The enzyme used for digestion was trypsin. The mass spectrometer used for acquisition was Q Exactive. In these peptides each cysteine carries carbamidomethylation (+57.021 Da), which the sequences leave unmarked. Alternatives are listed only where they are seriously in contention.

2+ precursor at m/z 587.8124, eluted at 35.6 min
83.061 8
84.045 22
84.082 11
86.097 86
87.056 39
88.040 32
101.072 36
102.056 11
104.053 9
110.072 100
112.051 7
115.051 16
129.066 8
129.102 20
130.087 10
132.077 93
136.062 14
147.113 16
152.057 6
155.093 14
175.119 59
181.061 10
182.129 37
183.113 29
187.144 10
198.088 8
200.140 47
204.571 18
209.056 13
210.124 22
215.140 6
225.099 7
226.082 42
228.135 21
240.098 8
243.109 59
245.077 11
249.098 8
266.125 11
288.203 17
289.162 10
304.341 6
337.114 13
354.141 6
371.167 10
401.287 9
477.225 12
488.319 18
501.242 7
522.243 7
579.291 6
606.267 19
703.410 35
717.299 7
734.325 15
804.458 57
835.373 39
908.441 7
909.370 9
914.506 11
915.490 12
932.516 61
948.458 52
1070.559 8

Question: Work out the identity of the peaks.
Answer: {"175.119": "y1 +R", "288.203": "y2 +I", "401.287": "y3 +L", "488.319": "y4 +S", "703.410": "y6 +NT", "804.458": "y7 +T", "932.516": "y8 +Q", "243.109": "b2 +NQ", "371.167": "b3 +Q", "914.506": "y8-H2O", "915.490": "y8-NH3", "225.099": "b2-H2O", "226.082": "b2-NH3", "354.141": "b3-NH3", "87.056": "a1", "84.045": "Imm-Q-NH3", "86.097": "Imm-L/I", "101.072": "Imm-Q"}

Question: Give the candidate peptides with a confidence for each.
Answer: NQQTNTSLIR
Confidence in the match: 99%
Lower-ranked matches: none in contention
Further peaks fit a co-eluting peptide: QVLTQENGMR, 2+, precursor 588.30. Ions: b2 228.135, y4 477.225, y5 606.267, y6 734.325, y7 835.373, y8 948.458